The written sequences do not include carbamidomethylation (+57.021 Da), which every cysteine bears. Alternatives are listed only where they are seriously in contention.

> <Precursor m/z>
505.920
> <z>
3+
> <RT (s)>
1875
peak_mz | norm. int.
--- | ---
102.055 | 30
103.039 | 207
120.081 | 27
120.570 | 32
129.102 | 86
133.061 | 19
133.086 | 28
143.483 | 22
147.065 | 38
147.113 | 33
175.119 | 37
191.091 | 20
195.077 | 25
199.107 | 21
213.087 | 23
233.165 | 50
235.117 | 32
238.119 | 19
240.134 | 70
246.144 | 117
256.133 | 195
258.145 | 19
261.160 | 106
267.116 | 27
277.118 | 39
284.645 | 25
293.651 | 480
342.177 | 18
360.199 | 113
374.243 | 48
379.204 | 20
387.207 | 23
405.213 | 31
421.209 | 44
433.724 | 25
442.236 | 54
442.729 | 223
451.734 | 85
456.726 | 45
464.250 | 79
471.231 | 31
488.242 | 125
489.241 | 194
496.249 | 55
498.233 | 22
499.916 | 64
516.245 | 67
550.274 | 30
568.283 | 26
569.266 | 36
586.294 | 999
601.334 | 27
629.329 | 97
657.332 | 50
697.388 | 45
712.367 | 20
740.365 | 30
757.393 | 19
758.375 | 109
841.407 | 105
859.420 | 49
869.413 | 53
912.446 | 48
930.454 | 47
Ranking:
  EKFE[-18.0106]IETAPENAR (0.60)
  EKFEIET[-18.0106]APENAR (0.20)
  EKFEIE[-18.0106]TAPENAR (0.05)
Protein: Chromosome condensation protein dpy-27 (dpy-27, P48996) | Location: 433-445 | Protein's organism: Caenorhabditis elegans
Marked peaks, taking the likeliest candidate: [(102.055, "a1"), (120.081, "immonium F"), (120.570, "b2-H2O++"), (175.119, "y1"), (240.134, "b2-H2O"), (258.145, "b2"), (284.645, "y5-H2O++"), (293.651, "y5++"), (360.199, "y3"), (387.207, "b3-H2O"), (405.213, "b3"), (421.209, "b7-H2O++"), (456.726, "b8-H2O++"), (471.231, "y4-H2O"), (489.241, "y4"), (498.233, "b4-H2O"), (499.916, "prec-H2O+++"), (516.245, "b4"), (568.283, "y5-H2O"), (569.266, "y5-NH3"), (586.294, "y5"), (601.334, "a5"), (629.329, "b5"), (657.332, "y6"), (740.365, "b6-H2O"), (758.375, "b6"), (841.407, "b7-H2O"), (859.420, "b7"), (869.413, "y8-H2O"), (912.446, "b8-H2O"), (930.454, "b8")]

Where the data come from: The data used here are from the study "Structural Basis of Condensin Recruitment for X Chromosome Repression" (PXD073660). Organism of origin: Caenorhabditis elegans. Conditions of this sample: treatment: BS3 cross-linking; dose: 0.5 mM BS3; extract: in-gel trypsin digest of cross-linked bands. The peptides come from proteins digested with trypsin. Instrument | Orbitrap Ascend.